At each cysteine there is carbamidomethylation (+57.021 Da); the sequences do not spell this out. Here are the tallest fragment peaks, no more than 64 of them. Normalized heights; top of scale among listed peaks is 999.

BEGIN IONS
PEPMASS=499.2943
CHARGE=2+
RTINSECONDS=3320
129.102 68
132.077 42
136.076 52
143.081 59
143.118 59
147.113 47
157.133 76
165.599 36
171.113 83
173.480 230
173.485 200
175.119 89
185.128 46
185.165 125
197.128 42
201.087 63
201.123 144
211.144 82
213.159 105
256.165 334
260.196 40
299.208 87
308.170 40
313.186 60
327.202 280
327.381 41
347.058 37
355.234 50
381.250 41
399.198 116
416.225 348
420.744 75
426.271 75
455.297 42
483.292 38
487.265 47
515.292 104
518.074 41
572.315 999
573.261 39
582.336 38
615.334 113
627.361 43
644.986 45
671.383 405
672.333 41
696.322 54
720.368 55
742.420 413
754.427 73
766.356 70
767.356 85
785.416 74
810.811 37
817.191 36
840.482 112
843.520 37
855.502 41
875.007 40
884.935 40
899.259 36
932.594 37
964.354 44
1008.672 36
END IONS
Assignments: y1 +R at 175.119, y4 +PSG at 416.225, y5 +V at 515.292, y6 +G at 572.315, y7 +V at 671.383, y8 +A at 742.420, y9 +L at 855.502, b2 +AA at 143.081, b3 +L at 256.165, b4 +A at 327.202, b5 +V at 426.271, b6 +G at 483.292, y4-NH3 at 399.198, a4 at 299.208, a6 at 455.297, internal AV-CO at 143.118, internal AL-CO at 157.133, internal AV at 171.113, internal AL at 185.128, internal VP at 197.128, internal ALAV at 355.234
Peptide call: AALAVGVPSGR [very strong]
Modifications: none
Calculated mass: 996.5716 Da
Precursor mass error: +2.4 ppm
Intensity explained: 57%
Bond coverage: 7 of 10
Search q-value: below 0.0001
Taxon: Chlamydomonas reinhardtii
Measured neutral mass: 996.574 Da
Residues whose order the peaks leave open: P8-G10

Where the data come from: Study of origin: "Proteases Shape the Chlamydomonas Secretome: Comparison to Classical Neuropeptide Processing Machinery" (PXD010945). Species: Chlamydomonas reinhardtii. Conditions of this sample: material: soluble secretome of mating gametes; extract: SDS-PAGE gel slice, tryptic digest. Proteolysis was carried out with trypsin. Acquisition: HCD on Orbitrap Fusion.